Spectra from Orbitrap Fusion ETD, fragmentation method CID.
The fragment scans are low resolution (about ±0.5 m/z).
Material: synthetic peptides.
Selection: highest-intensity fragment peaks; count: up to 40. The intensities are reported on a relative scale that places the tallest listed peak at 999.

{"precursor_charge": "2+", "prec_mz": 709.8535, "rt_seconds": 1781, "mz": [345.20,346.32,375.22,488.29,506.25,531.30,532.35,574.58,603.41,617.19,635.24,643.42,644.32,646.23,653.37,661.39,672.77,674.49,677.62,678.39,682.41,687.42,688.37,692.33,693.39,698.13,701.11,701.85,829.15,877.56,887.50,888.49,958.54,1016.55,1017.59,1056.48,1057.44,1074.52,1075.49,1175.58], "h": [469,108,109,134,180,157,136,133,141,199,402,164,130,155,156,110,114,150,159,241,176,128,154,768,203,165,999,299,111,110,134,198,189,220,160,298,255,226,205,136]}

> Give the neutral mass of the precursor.
Neutral mass: 1417.692 Da; formula: (m/z − 1.00728) × 2.

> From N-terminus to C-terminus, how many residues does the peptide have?
Residue count: 13.

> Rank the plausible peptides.
  SSDIEENLSVTPK: 0.99

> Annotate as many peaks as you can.
prec-H2O(2+) 701.11; y3 345.20; b10-H2O 1056.48; b10 1074.52; y9 1016.55; b8 888.49; y9+i 1017.59; y5 531.30; b11 1175.58; y8 887.50; b6 661.39; a4 375.22

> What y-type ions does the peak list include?
y3, y5, y8 and y9.

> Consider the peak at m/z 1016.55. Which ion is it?
m/z 1016.55 is y9: the last 9 residues (EENLSVTPK), charge 1+.

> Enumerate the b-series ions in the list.
b6, b8, b10 and b11.

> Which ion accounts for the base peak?
The ion observed at m/z 701.11 is prec-H2O(2+). It represents the whole peptide after loss of water.